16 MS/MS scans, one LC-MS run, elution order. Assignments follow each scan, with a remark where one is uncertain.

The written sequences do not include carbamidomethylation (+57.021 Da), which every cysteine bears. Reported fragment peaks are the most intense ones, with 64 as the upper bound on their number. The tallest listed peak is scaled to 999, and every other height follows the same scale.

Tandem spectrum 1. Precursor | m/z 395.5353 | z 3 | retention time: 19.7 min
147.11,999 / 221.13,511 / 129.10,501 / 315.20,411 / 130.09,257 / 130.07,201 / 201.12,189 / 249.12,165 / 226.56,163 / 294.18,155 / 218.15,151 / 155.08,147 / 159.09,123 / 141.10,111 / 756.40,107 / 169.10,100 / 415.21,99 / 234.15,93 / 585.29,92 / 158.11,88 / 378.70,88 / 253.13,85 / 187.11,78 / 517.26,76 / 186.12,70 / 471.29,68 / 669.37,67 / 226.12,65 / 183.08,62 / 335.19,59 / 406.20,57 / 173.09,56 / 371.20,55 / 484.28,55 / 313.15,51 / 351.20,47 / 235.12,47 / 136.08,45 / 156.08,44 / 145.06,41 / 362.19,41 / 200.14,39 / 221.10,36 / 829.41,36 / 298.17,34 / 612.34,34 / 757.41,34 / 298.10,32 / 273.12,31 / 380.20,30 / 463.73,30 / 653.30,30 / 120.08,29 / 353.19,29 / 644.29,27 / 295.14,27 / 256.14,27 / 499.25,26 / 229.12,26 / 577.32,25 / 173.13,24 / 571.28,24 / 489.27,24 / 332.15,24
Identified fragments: y1 at 147.11 | y2 at 234.15 | y3 at 371.20 | y4 at 484.28 | y5 at 612.34 | y6 at 669.37 | y6(2+) at 335.19 | y7 at 756.40 | y7(2+) at 378.70 | y1-18 at 129.10 | y1-17 at 130.09 | y3-18 at 353.19 | y5-17(2+) at 298.17 | b2-18 at 183.08 | b3-18 at 298.10 | a2 at 173.09 | SGQ internal at 273.12
ID: EADLSGQIHSK (99%)
Precursor error: +0.6 ppm
Intensity explained: 39%
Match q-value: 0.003

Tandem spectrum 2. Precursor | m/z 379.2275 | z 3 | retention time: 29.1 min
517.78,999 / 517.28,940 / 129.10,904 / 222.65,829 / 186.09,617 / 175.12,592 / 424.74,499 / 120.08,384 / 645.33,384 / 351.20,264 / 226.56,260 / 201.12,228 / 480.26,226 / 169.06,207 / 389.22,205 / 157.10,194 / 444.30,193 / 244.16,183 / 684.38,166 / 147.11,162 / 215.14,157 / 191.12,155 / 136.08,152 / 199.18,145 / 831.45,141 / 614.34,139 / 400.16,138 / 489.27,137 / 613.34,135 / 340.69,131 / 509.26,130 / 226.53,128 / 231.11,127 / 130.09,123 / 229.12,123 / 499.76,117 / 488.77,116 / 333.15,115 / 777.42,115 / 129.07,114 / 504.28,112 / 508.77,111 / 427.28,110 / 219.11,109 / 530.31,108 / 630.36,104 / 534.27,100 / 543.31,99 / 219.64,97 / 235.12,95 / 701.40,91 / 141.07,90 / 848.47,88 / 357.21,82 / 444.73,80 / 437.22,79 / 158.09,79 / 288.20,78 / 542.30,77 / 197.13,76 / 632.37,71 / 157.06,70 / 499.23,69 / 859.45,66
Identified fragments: y1 at 147.11 | y3(2+) at 219.64 | b3 at 357.21 | y1-18 at 129.10 | y1-17 at 130.09 | imm(Y) at 136.08
ID: IKDLLDYKK (65%)

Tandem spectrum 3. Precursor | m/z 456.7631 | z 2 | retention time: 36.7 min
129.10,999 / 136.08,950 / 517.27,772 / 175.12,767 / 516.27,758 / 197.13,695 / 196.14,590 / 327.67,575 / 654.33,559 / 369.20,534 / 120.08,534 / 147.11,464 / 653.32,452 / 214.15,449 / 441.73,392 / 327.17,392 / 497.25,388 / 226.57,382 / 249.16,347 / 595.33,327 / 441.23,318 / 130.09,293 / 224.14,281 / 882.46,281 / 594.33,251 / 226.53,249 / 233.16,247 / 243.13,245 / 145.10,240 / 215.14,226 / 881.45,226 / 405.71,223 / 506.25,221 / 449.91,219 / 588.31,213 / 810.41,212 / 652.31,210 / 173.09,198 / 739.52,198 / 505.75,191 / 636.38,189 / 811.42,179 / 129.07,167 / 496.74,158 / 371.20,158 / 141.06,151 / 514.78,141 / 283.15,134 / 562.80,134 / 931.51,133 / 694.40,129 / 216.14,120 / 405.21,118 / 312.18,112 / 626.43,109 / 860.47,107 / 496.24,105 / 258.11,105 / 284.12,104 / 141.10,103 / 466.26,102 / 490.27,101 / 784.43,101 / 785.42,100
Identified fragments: y1 at 147.11 | y6 at 784.43 | b4 at 506.25 | b5 at 653.32 | b5(2+) at 327.17 | y1-18 at 129.10 | y1-17 at 130.09 | imm(F) at 120.08
ID: KTFEFIK (90%)
Precursor error: -0.0 ppm
Intensity explained: 18%
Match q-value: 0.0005

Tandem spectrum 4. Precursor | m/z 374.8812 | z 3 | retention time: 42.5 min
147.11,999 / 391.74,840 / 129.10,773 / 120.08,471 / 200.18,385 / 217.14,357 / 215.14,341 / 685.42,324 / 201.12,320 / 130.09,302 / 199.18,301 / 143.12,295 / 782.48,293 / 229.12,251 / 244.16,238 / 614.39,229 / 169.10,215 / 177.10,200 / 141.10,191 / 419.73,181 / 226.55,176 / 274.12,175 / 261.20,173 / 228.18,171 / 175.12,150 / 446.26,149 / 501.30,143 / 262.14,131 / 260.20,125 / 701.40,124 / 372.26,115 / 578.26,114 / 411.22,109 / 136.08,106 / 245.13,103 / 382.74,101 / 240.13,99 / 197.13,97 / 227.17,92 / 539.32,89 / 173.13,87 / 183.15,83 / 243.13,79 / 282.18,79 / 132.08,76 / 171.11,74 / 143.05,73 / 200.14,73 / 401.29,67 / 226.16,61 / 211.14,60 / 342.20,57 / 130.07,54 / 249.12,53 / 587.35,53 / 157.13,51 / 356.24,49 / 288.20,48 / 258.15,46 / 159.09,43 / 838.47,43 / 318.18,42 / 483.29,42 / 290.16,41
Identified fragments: y1 at 147.11 | b7 at 701.40 | y1-18 at 129.10 | y1-17 at 130.09 | y2-17 at 258.15 | b7-18(2+) at 342.20 | a2 at 177.10 | imm(F) at 120.08
ID: GFTGPIKFQK (60%)
Probable co-eluting peptide: VELPALEKPK (3+, m/z 375.23): b2 at 229.12 | y2 at 244.16 | y3 at 372.26 | y4 at 501.30 | y5 at 614.39 | y6 at 685.42 | y7 at 782.48

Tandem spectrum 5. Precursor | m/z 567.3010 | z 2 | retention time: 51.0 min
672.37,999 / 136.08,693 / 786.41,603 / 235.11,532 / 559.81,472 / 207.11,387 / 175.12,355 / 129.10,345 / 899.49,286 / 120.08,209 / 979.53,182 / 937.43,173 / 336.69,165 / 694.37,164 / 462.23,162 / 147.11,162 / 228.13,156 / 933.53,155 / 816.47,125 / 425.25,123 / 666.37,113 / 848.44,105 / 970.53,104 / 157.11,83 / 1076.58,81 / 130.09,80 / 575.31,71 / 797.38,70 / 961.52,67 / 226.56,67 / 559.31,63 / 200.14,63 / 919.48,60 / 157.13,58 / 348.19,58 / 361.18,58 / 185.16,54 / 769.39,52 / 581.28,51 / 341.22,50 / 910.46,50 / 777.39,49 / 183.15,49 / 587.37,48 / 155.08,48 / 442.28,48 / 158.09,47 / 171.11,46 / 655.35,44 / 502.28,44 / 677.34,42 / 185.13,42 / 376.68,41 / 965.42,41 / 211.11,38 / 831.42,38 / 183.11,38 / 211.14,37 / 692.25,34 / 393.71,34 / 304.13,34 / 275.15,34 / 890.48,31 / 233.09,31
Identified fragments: y1 at 175.12 | y3 at 361.18 | y5 at 575.31 | y6(2+) at 336.69 | y7 at 786.41 | y7(2+) at 393.71 | y8 at 899.49 | y9 at 970.53 | b2 at 235.11 | b3 at 348.19 | b4 at 462.23 | b6 at 672.37 | y1-18 at 157.11 | y1-17 at 158.09 | y7-17 at 769.39 | b6-17 at 655.35 | a2 at 207.11 | AI-28 internal at 157.13 | PL-28 internal at 183.15 | AI internal at 185.13 | IN-28 internal at 200.14 | PL internal at 211.14 | IN internal at 228.13 | imm(Y) at 136.08
ID: YAINPLTGER (99%)
Precursor error: -0.2 ppm
Intensity explained: 58%
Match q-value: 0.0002

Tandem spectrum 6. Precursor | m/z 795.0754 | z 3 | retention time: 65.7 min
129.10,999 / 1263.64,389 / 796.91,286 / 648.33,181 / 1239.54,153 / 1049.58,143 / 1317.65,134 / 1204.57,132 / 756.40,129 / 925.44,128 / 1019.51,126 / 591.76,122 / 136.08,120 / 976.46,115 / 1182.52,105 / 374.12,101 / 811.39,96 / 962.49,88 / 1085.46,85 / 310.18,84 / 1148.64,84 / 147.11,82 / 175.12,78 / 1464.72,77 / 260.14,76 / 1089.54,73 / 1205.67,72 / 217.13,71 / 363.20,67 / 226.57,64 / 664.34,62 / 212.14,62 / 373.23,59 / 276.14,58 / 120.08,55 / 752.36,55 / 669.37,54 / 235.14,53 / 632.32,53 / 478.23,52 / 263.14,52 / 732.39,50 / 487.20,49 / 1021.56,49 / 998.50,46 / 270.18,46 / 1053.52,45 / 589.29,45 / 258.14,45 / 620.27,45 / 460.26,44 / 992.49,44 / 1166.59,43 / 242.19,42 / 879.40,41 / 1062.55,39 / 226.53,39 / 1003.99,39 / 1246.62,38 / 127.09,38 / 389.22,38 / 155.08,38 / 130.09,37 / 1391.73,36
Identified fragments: y1 at 147.11 | y5 at 589.29 | y6 at 752.36 | y8 at 962.49 | y9 at 1019.51 | y10 at 1166.59 | y11 at 1263.64 | y11(2+) at 632.32 | y12 at 1391.73 | y19(2+) at 1062.55 | b2 at 260.14 | b3 at 373.23 | b4 at 460.26 | b8 at 879.40 | b9 at 992.49 | y1-18 at 129.10 | y1-17 at 130.09 | y2-17 at 258.14 | y11-17 at 1246.62 | imm(F) at 120.08 | imm(Y) at 136.08
ID: MKLSTM(+15.99)GNLKPFGPLYENAQK (80%); or M(+15.99)KLSTMGNLKPFGPLYENAQK (20%)
The site of the modification is ambiguous.

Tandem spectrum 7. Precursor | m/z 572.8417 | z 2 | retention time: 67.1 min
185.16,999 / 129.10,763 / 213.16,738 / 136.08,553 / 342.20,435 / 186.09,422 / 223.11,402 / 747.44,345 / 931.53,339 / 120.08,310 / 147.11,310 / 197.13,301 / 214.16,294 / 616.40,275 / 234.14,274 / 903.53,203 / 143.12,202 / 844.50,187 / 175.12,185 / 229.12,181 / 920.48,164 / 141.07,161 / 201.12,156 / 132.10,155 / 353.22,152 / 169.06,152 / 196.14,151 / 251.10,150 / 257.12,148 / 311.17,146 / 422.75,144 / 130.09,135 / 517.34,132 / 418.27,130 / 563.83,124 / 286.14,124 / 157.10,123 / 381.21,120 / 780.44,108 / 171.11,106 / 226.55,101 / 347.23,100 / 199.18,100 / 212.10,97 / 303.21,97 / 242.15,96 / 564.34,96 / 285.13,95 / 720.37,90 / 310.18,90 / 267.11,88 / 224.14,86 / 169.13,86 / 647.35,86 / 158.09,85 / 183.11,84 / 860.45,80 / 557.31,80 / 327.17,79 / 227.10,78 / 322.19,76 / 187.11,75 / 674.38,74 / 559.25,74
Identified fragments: y1 at 147.11 | y2 at 234.14 | y3 at 347.23 | y4 at 418.27 | y5 at 517.34 | y6 at 616.40 | y7 at 747.44 | y9 at 903.53 | b2 at 242.15 | y1-18 at 129.10 | y1-17 at 130.09 | b2-18 at 224.14 | b4-17 at 381.21 | b8-18 at 780.44 | a2 at 214.16 | precursor-18(2+) at 563.83
ID: QLGVMVVAISK (99%)
Precursor error: +0.2 ppm
Intensity explained: 28%
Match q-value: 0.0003

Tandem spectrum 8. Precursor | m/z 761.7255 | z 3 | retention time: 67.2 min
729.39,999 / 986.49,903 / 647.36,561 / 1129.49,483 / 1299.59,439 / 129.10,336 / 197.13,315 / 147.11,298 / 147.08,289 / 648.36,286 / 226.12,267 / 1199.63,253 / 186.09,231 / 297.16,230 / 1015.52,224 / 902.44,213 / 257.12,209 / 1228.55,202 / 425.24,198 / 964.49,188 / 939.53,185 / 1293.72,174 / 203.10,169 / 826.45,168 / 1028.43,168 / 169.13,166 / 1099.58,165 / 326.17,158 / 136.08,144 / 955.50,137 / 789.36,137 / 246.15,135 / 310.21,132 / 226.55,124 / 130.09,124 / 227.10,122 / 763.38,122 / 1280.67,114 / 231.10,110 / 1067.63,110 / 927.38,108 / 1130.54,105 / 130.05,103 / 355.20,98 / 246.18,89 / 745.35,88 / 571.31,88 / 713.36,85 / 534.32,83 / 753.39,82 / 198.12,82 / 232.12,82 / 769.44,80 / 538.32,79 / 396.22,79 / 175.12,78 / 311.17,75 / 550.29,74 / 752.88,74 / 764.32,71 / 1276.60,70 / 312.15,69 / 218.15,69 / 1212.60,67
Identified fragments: y1 at 175.12 | y10 at 1199.63 | y16(2+) at 964.49 | b2 at 186.09 | b3 at 257.12 | imm(Y) at 136.08
ID: ANAVSYLVEHPEIADEIEKR (90%)
Precursor error: +0.2 ppm
Intensity explained: 9%
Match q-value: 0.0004

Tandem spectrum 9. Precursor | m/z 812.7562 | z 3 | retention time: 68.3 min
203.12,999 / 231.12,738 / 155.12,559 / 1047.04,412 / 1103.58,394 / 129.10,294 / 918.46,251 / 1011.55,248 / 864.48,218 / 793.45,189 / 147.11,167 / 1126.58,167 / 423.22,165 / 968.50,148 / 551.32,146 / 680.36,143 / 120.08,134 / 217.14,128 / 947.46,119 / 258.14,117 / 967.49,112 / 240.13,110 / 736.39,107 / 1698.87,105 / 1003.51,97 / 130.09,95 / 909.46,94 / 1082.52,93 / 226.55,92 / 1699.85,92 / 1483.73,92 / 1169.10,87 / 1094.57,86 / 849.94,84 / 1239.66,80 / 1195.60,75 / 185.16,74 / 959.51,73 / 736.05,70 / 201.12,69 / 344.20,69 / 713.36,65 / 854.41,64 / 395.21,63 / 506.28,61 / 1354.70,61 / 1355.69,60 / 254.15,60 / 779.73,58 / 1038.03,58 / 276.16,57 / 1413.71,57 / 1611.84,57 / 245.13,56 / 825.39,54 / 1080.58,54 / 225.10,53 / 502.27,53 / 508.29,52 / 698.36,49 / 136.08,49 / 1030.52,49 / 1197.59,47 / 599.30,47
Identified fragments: y1 at 147.11 | y2 at 276.16 | y3 at 423.22 | y4 at 551.32 | y5 at 680.36 | y6 at 793.45 | y7 at 864.48 | y8 at 1011.55 | y8(2+) at 506.28 | y9 at 1126.58 | y10 at 1239.66 | y11 at 1354.70 | y12 at 1483.73 | y13 at 1611.84 | y14 at 1698.87 | y14(2+) at 849.94 | y15(2+) at 918.46 | y17(2+) at 1003.51 | y18(2+) at 1047.04 | y18(3+) at 698.36 | y19(2+) at 1103.58 | y19(3+) at 736.05 | y20(2+) at 1169.10 | y20(3+) at 779.73 | b2 at 231.12 | b3 at 344.20 | b5 at 502.27 | b11 at 1197.59 | b11(2+) at 599.30 | b13(2+) at 713.36 | y1-18 at 129.10 | y1-17 at 130.09 | y2-18 at 258.14 | y15-18(2+) at 909.46 | y18-18(2+) at 1038.03 | y19-18(2+) at 1094.57 | a2 at 203.12 | IS internal at 201.12 | MI-28 internal at 217.14 | HS internal at 225.10 | MI internal at 245.13 | SAVH internal at 395.21 | imm(F) at 120.08 | y19(3+) iso1 at 736.39
ID: VMISAVHSKEDLDFALEKFEK (99%)
Precursor error: +2.5 ppm
Intensity explained: 77%
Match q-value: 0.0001

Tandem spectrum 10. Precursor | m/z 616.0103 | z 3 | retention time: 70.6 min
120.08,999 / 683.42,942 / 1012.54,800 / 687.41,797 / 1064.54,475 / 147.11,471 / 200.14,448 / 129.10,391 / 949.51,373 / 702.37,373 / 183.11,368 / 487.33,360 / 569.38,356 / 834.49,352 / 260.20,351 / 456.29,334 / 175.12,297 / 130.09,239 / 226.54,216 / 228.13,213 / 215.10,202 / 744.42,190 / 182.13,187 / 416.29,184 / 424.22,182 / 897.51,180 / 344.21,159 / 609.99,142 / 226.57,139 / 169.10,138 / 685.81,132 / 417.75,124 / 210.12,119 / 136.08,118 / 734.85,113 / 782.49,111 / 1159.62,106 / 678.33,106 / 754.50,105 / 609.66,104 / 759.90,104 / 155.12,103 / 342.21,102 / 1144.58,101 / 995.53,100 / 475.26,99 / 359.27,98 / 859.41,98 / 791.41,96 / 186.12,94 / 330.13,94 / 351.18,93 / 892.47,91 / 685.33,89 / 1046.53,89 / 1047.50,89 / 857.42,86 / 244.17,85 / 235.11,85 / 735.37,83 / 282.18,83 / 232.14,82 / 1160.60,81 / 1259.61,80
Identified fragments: y1 at 175.12 | y3 at 416.29 | y4 at 487.33 | y4(2+) at 244.17 | y6 at 687.41 | y6(2+) at 344.21 | y7 at 834.49 | y7(2+) at 417.75 | y8 at 949.51 | y8(2+) at 475.26 | y9 at 1064.54 | b4 at 456.29 | b5 at 569.38 | b6 at 683.42 | b6(2+) at 342.21 | b7 at 782.49 | b8 at 897.51 | b9 at 1012.54 | b10 at 1159.62 | y3-17(2+) at 200.14 | y9-18 at 1046.53 | y9-17 at 1047.50 | VD internal at 215.10 | LN internal at 228.13 | VDD internal at 330.13 | imm(F) at 120.08
ID: TRVVLNVDDFAEALKR (99%)
Precursor error: -1.0 ppm
Intensity explained: 59%
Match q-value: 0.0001

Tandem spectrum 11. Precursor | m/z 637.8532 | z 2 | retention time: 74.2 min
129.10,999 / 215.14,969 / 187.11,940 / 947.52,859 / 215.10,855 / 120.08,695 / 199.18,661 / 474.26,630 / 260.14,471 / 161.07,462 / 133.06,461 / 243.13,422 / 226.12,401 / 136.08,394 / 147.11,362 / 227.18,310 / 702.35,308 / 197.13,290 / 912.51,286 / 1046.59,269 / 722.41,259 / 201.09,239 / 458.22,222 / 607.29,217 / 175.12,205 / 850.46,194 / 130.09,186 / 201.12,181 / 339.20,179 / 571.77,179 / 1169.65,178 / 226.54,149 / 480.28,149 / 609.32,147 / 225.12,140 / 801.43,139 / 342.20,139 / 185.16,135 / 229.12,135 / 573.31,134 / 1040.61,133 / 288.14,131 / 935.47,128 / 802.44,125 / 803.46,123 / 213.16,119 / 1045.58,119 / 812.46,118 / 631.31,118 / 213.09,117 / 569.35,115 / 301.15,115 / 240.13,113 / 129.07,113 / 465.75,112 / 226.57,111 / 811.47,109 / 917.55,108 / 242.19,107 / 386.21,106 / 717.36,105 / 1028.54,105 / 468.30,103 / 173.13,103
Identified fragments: y1 at 147.11 | y4 at 480.28 | y5 at 609.32 | y6 at 722.41 | y7 at 850.46 | y8 at 947.52 | y8(2+) at 474.26 | b2 at 215.10 | y1-18 at 129.10 | y1-17 at 130.09 | y8-17(2+) at 465.75 | a2 at 187.11 | LPQ internal at 339.20 | PQIEY internal at 631.31 | PQIEYA internal at 702.35 | imm(Y) at 136.08
ID: DVLPQIEYAVK (99%)
Precursor error: +0.0 ppm
Intensity explained: 39%
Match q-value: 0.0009

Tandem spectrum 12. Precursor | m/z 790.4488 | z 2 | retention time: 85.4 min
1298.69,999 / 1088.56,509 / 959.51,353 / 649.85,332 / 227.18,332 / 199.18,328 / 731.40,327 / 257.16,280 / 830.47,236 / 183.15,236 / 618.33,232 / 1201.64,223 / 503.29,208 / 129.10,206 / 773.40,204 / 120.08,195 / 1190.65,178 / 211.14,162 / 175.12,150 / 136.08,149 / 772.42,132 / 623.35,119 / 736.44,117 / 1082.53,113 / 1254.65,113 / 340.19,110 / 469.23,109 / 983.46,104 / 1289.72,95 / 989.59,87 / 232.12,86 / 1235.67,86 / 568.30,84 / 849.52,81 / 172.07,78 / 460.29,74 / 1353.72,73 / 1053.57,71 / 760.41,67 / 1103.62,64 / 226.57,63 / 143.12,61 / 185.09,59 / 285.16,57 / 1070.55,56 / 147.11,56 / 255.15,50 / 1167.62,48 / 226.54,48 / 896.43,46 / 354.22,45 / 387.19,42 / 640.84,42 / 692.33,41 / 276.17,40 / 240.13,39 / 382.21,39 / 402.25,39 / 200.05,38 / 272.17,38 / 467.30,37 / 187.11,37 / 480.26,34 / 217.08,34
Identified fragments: y1 at 175.12 | y2 at 276.17 | y4 at 460.29 | y5 at 623.35 | y6 at 736.44 | y7 at 849.52 | y9 at 1053.57 | y10 at 1167.62 | y11 at 1254.65 | y12 at 1353.72 | b2 at 227.18 | y10-64 at 1103.62 | y11-64 at 1190.65 | y12-64 at 1289.72 | a2 at 199.18 | imm(Y) at 136.08
ID: LIVSNGM(+15.99)ILYALTR (99%)
Precursor error: +1.7 ppm
Intensity explained: 23%
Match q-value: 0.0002

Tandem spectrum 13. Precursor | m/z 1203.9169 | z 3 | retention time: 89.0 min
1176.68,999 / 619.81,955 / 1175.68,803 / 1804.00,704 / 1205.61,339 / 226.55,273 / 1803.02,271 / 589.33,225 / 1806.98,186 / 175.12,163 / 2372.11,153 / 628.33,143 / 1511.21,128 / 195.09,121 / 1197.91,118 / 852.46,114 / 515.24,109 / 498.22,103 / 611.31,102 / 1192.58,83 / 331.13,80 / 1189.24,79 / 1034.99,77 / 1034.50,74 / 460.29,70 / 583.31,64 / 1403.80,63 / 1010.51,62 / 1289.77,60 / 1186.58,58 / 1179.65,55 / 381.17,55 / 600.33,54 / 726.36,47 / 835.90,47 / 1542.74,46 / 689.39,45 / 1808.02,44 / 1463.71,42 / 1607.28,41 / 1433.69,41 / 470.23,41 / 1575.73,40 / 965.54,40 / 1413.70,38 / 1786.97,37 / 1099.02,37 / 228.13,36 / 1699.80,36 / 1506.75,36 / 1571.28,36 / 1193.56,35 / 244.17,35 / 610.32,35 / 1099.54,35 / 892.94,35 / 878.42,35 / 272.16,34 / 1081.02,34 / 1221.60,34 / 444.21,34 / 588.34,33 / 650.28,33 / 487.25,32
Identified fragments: y1 at 175.12 | y4 at 460.29 | y5 at 589.33 | y11(2+) at 619.81 | y16(2+) at 878.42 | y20(2+) at 1034.50 | y21(2+) at 1099.02 | b2 at 195.09 | b3 at 381.17 | b12 at 1413.70 | b13 at 1542.74 | b15(2+) at 835.90 | b22 at 2372.11 | b22(2+) at 1186.58 | b28(2+) at 1511.21 | b29(2+) at 1575.73 | y28-17(2+) at 1506.75 | y29-17(2+) at 1571.28 | y31-17(2+) at 1699.80 | precursor-18(3+) at 1197.91
ID: GHWAESFVTRLEEAGIATGFPDGTYRGDEAITR (90%)
Precursor error: +0.1 ppm
Intensity explained: 30%
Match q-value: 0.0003

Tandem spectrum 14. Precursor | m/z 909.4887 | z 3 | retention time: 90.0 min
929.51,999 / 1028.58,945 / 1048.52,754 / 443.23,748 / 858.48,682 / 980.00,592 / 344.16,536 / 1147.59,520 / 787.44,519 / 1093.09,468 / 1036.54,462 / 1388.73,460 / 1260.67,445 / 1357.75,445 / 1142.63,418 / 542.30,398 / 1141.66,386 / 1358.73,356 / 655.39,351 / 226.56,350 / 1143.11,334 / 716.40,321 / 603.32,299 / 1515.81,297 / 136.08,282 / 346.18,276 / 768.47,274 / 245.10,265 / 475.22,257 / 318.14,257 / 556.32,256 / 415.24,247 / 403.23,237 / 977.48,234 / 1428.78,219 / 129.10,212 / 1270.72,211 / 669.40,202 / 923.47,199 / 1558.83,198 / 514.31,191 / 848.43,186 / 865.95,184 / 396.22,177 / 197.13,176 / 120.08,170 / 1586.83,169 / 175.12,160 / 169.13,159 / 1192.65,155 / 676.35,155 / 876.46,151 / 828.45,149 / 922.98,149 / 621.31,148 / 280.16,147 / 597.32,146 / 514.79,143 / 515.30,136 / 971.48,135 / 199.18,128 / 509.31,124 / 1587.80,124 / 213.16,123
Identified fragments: y1 at 175.12 | y3 at 346.18 | y4 at 475.22 | y5 at 603.32 | y6 at 716.40 | y7 at 787.44 | y8 at 858.48 | y9 at 929.51 | y10 at 1028.58 | y10(2+) at 514.79 | y11 at 1141.66 | y12 at 1270.72 | y13 at 1357.75 | y14 at 1428.78 | y15 at 1515.81 | y16 at 1586.83 | y18(2+) at 865.95 | y19(2+) at 922.98 | y20(2+) at 980.00 | y21(2+) at 1036.54 | y22(2+) at 1093.09 | y26(3+) at 876.46 | b2 at 197.13 | b3 at 344.16 | b4 at 443.23 | b5 at 542.30 | b6 at 655.39 | b7 at 768.47 | y17-18(2+) at 828.45 | y20-17(2+) at 971.48 | b3-64 at 280.16 | a2 at 169.13 | a4 at 415.24 | a5 at 514.31 | VL internal at 213.16 | PM(+15.99) internal at 245.10 | PM(+15.99)VVL internal at 556.32 | PM(+15.99)VVLI internal at 669.40
ID: VPM(+15.99)VVLINNGSASASEIVAAALKENGR (99%)
Precursor error: +0.4 ppm
Intensity explained: 65%
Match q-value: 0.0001
Probable co-eluting peptide: YPGIQLVAEQVANFNR (2+, m/z 909.98): b3 at 318.14 | y5 at 621.31 | y7 at 848.43 | y8 at 977.48 | y9 at 1048.52 | y10 at 1147.59 | y11 at 1260.67 | y12 at 1388.73 | y14 at 1558.83

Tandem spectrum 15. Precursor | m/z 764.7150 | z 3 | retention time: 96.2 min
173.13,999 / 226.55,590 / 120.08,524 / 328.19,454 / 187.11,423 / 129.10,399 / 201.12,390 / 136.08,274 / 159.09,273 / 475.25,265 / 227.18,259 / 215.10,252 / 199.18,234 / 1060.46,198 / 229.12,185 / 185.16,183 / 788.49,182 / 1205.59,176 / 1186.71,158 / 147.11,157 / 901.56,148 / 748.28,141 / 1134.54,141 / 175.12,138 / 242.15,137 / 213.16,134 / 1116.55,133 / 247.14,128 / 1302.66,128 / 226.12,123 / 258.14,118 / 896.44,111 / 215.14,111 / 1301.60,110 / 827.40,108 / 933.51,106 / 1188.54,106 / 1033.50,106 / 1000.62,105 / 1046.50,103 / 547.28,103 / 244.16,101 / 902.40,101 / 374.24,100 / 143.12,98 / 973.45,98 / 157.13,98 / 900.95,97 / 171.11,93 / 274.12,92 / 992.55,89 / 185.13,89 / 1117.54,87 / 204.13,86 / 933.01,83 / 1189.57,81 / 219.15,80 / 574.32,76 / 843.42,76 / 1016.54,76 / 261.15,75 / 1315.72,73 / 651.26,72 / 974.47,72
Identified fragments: y1 at 147.11 | y2 at 204.13 | y5 at 547.28 | y8 at 896.44 | y9 at 1033.50 | y10 at 1134.54 | y11 at 1205.59 | y16(2+) at 900.95 | y19(2+) at 1046.50 | b2 at 201.12 | b3 at 258.14 | b8 at 827.40 | b9 at 974.47 | y1-18 at 129.10 | y2-17 at 187.11 | y10-18 at 1116.55 | y10-17 at 1117.54 | a2 at 173.13 | imm(F) at 120.08 | imm(Y) at 136.08
ID: SLGSFFTSFIATHSYVTNQGK (99%)
Precursor error: +0.4 ppm
Intensity explained: 41%
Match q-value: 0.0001

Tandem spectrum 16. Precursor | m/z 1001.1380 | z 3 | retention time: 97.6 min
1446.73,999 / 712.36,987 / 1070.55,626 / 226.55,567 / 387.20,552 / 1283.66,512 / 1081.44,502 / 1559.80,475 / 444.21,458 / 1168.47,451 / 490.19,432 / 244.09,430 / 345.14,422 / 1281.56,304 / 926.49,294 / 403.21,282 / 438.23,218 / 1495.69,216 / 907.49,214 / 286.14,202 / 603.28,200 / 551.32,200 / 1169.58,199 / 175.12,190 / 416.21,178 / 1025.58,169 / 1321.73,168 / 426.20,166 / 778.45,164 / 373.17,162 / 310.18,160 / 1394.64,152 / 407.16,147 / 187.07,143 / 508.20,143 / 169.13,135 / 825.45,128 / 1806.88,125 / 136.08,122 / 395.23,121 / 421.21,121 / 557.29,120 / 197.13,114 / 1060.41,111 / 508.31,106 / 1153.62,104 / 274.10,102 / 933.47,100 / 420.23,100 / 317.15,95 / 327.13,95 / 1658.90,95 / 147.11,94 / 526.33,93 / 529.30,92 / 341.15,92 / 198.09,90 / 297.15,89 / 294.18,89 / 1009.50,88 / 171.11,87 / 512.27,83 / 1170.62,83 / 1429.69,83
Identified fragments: y1 at 175.12 | y3 at 387.20 | y6 at 712.36 | y7 at 825.45 | y8 at 926.49 | y10 at 1153.62 | b2 at 244.09 | b3 at 407.16 | b4 at 508.20 | b4-18 at 490.19 | b5-18 at 603.28 | PAQ internal at 297.15 | PEN internal at 341.15 | imm(Y) at 136.08
ID: DQYTIPENWSNMSNPAQVTIPIDPDR (90%)
Precursor error: -0.1 ppm
Intensity explained: 27%
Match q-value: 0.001

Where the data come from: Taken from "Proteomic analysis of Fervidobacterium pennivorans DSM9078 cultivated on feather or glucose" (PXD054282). The sample was taken from Fervidobacterium pennivorans DSM 9078. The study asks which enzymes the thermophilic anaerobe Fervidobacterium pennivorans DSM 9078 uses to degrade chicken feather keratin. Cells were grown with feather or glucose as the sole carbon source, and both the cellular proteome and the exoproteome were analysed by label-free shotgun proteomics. The enzyme used for digestion was trypsin. The experiment used Orbitrap Exploris 480 as its mass spectrometer.